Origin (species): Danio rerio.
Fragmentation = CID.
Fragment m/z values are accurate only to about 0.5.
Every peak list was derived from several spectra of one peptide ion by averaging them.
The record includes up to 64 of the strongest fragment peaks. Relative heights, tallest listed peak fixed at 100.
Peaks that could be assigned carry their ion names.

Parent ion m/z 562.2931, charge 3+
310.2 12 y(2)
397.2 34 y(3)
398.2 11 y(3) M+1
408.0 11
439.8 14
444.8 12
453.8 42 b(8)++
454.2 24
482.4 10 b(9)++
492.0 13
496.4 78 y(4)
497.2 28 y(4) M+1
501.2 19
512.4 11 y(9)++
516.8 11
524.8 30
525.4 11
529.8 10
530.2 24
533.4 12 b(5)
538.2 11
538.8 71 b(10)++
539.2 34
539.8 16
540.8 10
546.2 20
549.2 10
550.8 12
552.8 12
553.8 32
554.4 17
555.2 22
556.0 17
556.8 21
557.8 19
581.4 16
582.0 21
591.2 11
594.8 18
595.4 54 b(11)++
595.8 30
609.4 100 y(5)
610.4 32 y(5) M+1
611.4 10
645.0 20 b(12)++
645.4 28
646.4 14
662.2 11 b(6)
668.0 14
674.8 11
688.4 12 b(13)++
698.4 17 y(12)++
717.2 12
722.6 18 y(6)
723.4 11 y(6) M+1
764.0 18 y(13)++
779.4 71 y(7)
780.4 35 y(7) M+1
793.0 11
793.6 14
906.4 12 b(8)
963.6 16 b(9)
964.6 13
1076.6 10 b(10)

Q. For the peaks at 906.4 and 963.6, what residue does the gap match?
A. The gap amounts to 57.2; the matching residue is glycine (G) at residue mass 57.0.

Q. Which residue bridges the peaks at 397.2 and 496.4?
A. Here the gap is 99.2, a match for valine (V) with its residue mass of 99.1.

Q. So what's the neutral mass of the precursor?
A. 1683.857 Da = 3 × (m/z − 1.00728).

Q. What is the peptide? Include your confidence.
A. TGMDKEMLGILVSYK (99%)

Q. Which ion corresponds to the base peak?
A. What appears at m/z 609.4 is y(5), namely the last 5 residues (LVSYK), charge 1+.

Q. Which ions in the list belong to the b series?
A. b5, b6, b8, b9, b10, b11, b12 and b13.

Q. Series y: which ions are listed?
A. y2, y3, y4, y5, y6, y7, y9, y12 and y13.

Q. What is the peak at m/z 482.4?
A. The signal at m/z 482.4 is annotated b(9)++: the first 9 residues (TGMDKEMLG), charge 2+.